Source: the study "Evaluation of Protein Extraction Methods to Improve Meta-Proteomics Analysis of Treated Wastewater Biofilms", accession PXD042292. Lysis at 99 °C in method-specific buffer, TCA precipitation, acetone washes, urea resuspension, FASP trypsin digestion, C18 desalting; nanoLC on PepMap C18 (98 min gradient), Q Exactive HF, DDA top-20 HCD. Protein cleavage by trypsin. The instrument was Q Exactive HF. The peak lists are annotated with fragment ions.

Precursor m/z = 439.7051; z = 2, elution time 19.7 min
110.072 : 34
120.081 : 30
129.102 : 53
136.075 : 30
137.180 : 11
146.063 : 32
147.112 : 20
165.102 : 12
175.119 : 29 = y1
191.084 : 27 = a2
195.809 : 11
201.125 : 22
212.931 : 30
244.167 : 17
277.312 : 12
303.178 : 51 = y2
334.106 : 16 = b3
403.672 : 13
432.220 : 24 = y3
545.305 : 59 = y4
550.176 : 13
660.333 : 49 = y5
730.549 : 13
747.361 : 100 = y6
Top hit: MSDIEQR
ID confidence: 99%
PTMs: none | Molecular formula: C34H59N11O14S | Precursor mass error: -0.8 ppm | Bond coverage: 6 of 6 | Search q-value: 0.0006 | Protein: Acyl carrier protein (acpP, S7Y8G3) | Residues: 1-7 | Measured neutral mass: 877.396 Da | Residues the ladder does not order: none